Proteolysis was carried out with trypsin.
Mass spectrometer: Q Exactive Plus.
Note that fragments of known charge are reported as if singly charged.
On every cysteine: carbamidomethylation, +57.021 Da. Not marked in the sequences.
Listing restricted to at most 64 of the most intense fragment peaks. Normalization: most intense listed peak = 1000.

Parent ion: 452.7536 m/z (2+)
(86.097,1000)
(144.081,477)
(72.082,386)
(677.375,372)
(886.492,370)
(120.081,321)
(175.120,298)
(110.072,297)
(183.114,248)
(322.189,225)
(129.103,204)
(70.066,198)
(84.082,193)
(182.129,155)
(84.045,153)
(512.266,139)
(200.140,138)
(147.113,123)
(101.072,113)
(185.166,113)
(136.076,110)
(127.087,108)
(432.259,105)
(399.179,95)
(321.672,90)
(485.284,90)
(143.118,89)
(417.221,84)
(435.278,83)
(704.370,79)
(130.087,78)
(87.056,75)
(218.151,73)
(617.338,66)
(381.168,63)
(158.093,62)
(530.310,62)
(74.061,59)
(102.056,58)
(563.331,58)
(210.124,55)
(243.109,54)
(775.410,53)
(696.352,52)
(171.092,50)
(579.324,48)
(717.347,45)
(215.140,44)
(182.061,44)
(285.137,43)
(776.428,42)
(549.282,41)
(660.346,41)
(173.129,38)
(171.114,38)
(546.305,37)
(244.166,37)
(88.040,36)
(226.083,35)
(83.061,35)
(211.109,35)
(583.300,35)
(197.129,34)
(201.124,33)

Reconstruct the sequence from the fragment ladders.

At charge 2+, a precursor m/z of 452.7536 gives a neutral mass of 903.493 Da.

y ions, from the C-terminus, starting at water plus a proton (19.018):
y1 175.120: +156.102 = R
y2 322.189: +147.069 = F
y3 435.278: +113.089 = L/I
y4 563.331: +128.053 = Q
y5 677.375: +114.044 = N
Intact peptide (MH+) less the final y ion: 227.12 = tentatively A + R, or L/I + N, or Q + V, order unknown

What the steps support is [227.12 Da]NQLFR; they leave the rest open. Read L as L or I.

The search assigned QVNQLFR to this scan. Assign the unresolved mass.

The gap of 227.12 is QV, calculated 227.127.
The whole peptide comes to 903.493 Da, against 903.493 measured.

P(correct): 0.99
Peak identities: 175.120 [y1]; 322.189 [y2]; 435.278 [y3]; 563.331 [y4]; 677.375 [y5]; 158.093 [y1-NH3]; 546.305 [y4-NH3]; 660.346 [y5-NH3]; 210.124 [b2-H2O]; 211.109 [b2-NH3]; 101.072 [a1]; 200.140 [a2]; 243.109 [int NQ]; 72.082 [V immonium]; 84.045 [Q-NH3 immonium]; 86.097 [L/I immonium]; 87.056 [N immonium]; 120.081 [F immonium]